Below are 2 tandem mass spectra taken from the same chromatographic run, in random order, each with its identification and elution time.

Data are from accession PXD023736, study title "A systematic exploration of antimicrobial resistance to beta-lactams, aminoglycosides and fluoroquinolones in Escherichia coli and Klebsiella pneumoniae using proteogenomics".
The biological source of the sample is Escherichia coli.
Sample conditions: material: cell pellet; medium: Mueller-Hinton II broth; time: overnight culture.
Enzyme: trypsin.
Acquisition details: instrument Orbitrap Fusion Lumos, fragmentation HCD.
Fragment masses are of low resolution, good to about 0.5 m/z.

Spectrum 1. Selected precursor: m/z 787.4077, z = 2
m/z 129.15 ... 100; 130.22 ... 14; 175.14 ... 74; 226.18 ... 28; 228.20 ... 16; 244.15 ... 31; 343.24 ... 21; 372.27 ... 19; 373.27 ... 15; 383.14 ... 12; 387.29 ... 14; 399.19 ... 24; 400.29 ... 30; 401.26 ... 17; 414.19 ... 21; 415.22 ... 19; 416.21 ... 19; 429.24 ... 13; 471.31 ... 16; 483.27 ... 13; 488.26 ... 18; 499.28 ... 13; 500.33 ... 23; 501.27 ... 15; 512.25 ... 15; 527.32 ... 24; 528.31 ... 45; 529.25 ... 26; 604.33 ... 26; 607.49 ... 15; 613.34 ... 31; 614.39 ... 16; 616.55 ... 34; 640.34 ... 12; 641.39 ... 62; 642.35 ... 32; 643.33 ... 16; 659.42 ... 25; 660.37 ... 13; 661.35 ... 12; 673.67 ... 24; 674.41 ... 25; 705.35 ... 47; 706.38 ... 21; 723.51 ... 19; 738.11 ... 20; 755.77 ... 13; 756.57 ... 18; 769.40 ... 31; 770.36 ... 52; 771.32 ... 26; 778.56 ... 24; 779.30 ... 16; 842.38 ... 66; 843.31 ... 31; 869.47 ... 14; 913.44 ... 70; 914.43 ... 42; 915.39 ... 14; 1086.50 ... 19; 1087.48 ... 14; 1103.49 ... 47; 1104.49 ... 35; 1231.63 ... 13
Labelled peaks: y1 175.14 | y8 913.44 | y7 842.38 | y9 1103.49 | y6 705.35 | y8 isotope 914.43 | y9 isotope 1104.49 | y10²⁺ 616.55 | y7 isotope 843.31 | y5 604.33 | precursor-H2O²⁺ 778.56 | y4-NH3 500.33 | y6 isotope 706.38 | b3 343.24 | y12²⁺ 738.11 | y9-NH3 1086.50 | b2 228.20 | b4 471.31 | b7 869.47 | y9-NH3 isotope 1087.48 | y4-H2O 499.28 | y10 1231.63 | b5 661.35
Sequence: VKDKW(+3.99)AHTSVQDR, high, 90%
RT (min): 7.1

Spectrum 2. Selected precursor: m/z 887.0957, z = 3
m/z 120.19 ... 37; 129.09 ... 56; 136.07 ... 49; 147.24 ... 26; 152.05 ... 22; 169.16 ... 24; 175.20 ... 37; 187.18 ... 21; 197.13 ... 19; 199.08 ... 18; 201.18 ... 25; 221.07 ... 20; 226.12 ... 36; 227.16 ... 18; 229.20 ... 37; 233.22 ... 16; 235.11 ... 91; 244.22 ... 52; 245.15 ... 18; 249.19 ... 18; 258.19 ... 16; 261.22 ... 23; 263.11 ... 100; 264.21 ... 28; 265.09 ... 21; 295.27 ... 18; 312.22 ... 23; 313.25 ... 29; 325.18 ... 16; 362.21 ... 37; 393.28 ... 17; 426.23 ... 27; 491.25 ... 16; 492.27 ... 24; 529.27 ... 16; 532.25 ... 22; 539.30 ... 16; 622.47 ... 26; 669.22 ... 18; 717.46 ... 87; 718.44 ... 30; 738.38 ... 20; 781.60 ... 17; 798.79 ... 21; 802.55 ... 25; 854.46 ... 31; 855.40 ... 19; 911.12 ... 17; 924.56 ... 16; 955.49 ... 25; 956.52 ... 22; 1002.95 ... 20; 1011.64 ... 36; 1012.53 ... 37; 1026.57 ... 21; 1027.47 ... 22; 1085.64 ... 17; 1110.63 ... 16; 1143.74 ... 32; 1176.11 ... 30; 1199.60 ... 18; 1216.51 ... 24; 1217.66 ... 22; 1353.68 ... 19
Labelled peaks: b2 263.11 | a2 235.11 | y6 717.46 | b3 362.21 | y1 175.20 | imm(F) 120.19 | y17²⁺ 1011.64 | y7 854.46 | y6 isotope 718.44 | y8 955.49 | y4 492.27 | y10 1216.51 | y10 isotope 1217.66 | y13²⁺ 798.79 | y9 1026.57 | y3²⁺ 197.13 | y11 1353.68 | y3 393.28 | b4 491.25
Sequence: DFVEFPSQINEHW(+3.99)ATHPQVFAR, high, 90%
RT (min): 54.5